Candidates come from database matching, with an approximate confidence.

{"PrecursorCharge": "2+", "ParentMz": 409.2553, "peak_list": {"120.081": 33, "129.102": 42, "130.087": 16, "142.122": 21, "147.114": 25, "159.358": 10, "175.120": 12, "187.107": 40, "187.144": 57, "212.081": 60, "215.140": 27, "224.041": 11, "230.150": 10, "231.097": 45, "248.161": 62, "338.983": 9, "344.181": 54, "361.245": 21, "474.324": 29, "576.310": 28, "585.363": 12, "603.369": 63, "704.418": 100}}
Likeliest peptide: ITELLTK
Chance of being right: 0.99
Modified residues: none
Molecular formula: C37H68N8O12
Theoretical neutral mass: 816.4957 Da
Error: +0.5 ppm
Matched intensity: 71%
Backbone bonds with an ion: 6 of 6
Taxon: Bacillus subtilis
Neutral mass: 816.496 Da
Assignments: 129.102 is y1-H2O; 130.087 is y1-NH3; 147.114 is y1; 187.144 is a2; 215.140 is b2; 230.150 is y2-H2O; 231.097 is internal-TE; 248.161 is y2; 344.181 is b3; 361.245 is y3; 474.324 is y4; 585.363 is y5-H2O; 603.369 is y5; 704.418 is y6

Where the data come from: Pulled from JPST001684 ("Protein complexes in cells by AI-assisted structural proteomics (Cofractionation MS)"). Taxon: Bacillus subtilis subsp. subtilis str. 168. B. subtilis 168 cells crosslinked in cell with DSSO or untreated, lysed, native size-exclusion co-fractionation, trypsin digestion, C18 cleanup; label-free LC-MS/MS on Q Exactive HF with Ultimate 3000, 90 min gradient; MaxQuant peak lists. Experimental condition: strain: 168. For digestion, trypsin was used.